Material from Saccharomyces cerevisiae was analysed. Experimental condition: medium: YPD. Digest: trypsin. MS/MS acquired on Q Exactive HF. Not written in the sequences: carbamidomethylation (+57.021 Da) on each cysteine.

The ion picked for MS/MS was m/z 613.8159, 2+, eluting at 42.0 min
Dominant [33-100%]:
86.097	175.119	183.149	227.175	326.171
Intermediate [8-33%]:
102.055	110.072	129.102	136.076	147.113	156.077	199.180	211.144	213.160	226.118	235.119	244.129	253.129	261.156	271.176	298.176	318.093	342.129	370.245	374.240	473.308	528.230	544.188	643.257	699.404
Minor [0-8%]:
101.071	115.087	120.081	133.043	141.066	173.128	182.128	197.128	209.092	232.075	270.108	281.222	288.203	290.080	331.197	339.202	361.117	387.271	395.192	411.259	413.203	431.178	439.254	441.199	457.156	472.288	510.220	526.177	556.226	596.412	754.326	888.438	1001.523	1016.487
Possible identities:
1) PISDDPEVINK (confidence 99%)
PTMs: none
Explained intensity: 51%
Backbone bonds with an ion: 8 of 10
Protein match: Nicotinamidase (PNC1, P53184)
Protein's organism: Saccharomyces cerevisiae
Residues the ladder does not order: P1-I2, P6-E7
Annotated peaks: 183.149 a2; 86.097 L/I immonium; 326.171 int(PEV); 129.102 y1-H2O; 261.156 y2; 211.144 b2; 699.404 y6; 528.230 b5; 374.240 y3; 147.113 y1; 244.129 y2-NH3; 298.176 b3; 473.308 y4; 102.055 E immonium; 342.129 int(DPE); 318.093 int(SDD); 413.203 b4; 754.326 b7; 441.199 int(DPEV); 439.254 int(PEVI); 457.156 int(DDPE); 395.192 b4-H2O; 1016.487 y9; 431.178 int(ISDD); 510.220 b5-H2O